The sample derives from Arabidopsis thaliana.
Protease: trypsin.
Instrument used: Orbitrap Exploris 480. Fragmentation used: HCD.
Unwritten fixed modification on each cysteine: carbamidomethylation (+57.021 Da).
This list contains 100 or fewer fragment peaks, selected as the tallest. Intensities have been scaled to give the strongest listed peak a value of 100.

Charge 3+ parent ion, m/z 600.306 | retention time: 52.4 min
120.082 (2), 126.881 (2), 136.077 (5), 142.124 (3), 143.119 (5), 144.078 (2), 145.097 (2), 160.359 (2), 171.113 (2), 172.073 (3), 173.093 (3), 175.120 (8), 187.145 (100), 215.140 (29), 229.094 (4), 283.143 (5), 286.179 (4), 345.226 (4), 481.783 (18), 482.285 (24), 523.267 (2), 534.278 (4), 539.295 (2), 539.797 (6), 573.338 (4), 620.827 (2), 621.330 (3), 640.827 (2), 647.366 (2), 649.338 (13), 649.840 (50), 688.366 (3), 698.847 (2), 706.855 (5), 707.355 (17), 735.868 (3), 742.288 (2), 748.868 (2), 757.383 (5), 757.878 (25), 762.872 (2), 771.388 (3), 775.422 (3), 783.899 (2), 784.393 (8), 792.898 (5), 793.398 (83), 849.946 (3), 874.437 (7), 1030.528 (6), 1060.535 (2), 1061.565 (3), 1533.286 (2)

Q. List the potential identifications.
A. TLATDGYDAVQIGYRR (99%)

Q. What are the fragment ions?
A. y1 175.12, y8²⁺ 481.78, y9²⁺ 539.30, y10²⁺ 620.83, y11²⁺ 649.34, y12²⁺ 706.86, y13²⁺ 757.38, y14²⁺ 792.90, b2 215.14, b3 286.18, y4-NH3 534.28, y5-NH3 647.37, y6-NH3 775.42, y11-NH3²⁺ 640.83, y13-NH3²⁺ 748.87, y14-H2O²⁺ 783.90, y14-NH3²⁺ 784.39, a2 187.15, internal AV-CO 143.12, internal AT-CO 145.10, internal AV 171.11, internal AT 173.09, Imm-Y 136.08, y10²⁺+i 621.33